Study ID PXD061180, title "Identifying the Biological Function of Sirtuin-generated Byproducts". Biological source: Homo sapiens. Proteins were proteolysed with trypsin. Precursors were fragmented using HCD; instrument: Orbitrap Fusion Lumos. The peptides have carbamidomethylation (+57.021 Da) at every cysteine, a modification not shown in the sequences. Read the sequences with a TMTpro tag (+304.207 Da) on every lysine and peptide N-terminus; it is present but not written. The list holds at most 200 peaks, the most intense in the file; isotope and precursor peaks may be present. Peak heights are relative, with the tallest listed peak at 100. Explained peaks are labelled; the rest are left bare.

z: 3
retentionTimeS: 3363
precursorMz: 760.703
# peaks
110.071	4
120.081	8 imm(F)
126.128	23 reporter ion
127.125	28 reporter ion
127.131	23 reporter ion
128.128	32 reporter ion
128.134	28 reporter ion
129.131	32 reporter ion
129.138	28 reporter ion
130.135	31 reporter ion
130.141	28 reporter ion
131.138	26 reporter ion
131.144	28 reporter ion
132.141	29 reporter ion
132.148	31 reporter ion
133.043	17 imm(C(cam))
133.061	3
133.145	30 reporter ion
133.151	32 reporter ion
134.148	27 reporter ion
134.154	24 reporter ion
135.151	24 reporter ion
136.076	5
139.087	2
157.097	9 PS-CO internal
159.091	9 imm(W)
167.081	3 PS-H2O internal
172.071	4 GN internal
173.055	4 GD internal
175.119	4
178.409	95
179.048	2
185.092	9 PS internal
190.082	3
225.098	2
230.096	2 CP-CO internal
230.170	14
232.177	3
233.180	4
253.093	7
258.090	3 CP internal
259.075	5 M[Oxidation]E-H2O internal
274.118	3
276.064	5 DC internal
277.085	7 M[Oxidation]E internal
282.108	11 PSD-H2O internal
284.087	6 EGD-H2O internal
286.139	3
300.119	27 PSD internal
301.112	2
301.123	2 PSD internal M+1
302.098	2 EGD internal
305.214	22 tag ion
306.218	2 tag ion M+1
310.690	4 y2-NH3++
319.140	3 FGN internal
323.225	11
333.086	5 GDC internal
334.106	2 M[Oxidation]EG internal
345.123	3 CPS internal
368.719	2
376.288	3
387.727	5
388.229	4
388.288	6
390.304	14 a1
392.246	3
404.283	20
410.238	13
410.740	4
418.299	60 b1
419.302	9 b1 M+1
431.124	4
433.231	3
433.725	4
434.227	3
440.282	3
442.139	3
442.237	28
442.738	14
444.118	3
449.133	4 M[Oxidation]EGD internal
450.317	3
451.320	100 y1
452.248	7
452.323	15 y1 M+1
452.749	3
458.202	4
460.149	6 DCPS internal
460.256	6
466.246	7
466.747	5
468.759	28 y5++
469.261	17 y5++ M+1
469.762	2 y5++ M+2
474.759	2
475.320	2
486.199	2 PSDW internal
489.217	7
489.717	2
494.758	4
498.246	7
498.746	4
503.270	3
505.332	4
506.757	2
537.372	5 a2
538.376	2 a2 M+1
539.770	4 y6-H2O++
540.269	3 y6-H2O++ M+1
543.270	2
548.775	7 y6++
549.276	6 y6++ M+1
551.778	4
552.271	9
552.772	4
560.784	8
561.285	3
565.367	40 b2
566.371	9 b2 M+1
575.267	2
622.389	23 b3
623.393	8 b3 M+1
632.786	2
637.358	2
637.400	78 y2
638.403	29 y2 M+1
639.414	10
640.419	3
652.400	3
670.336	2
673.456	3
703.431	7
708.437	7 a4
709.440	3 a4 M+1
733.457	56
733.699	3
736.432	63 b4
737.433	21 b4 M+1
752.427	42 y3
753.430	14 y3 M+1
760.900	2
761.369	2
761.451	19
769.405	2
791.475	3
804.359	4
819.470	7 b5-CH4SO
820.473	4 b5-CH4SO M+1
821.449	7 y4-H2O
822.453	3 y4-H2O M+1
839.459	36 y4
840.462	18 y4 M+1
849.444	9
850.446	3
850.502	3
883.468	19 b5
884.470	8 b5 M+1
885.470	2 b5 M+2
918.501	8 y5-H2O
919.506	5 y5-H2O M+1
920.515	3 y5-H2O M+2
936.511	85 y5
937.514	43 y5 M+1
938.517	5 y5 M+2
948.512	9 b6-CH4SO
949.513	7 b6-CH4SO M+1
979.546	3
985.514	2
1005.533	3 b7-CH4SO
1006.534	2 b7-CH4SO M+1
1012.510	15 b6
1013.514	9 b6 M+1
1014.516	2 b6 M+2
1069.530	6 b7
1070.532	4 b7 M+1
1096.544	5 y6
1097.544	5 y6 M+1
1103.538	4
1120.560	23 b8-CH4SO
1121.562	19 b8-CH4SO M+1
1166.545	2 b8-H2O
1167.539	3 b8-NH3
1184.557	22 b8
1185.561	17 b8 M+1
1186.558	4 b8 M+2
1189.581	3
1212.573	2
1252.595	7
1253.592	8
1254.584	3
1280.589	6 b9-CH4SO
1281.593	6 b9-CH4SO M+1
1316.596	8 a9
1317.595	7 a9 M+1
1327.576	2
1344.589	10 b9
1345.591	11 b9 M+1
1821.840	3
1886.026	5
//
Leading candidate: LFGNM[Oxidation]EGDCPSDWK [0.99]
Formula: C87[13C]14H152N20[15N]4O31S2
Monoisotopic mass: 2279.0848 Da
Explained intensity: 75%
Backbone bonds with an ion: 13 of 13
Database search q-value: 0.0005
Organism: Homo sapiens
Order taken from the database: none